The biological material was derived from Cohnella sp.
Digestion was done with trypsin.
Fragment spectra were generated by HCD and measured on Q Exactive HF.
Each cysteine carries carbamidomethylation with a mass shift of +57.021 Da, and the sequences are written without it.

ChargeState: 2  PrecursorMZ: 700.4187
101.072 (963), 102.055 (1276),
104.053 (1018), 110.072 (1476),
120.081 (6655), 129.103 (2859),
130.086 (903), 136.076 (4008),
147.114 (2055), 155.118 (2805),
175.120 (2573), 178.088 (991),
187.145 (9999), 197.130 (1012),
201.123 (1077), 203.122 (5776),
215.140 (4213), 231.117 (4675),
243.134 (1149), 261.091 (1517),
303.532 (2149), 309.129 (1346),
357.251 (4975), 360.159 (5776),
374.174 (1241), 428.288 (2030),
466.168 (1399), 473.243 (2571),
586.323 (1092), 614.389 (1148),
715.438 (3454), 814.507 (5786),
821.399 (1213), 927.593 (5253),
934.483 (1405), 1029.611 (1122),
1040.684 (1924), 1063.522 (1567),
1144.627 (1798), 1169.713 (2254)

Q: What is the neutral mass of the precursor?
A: 1398.823 Da, obtained as 2 × (m/z − 1.00728).

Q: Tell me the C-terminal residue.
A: Lysine, K.

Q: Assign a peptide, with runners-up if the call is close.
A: VMEIIVTSVAPLK
Assignment confidence: confident, 99%

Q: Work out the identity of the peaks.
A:
y(1) +K: 147.114
y(3) +PL: 357.251
y(4) +A: 428.288
y(6) +SV: 614.389
y(7) +T: 715.438
y(8) +V: 814.507
y(9) +I: 927.593
y(10) +I: 1040.684
y(11) +E: 1169.713
b(2) +VM: 231.117
b(3) +E: 360.159
b(4) +I: 473.243
b(5) +I: 586.323
y(1)-18: 129.103
y(1)-17: 130.086
a(2): 203.122
internal VT: 201.123
internal EI-28: 215.140
internal EI: 243.134
internal ME: 261.091
internal MEI: 374.174
imm. E: 102.055
imm. M: 104.053

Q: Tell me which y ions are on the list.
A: y1, y3, y4, y6, y7, y8, y9, y10 and y11.

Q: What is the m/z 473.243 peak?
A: The peak at m/z 473.243 is b(4): the first 4 residues (VMEI), charge 1+.

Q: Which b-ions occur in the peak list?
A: b2, b3, b4 and b5.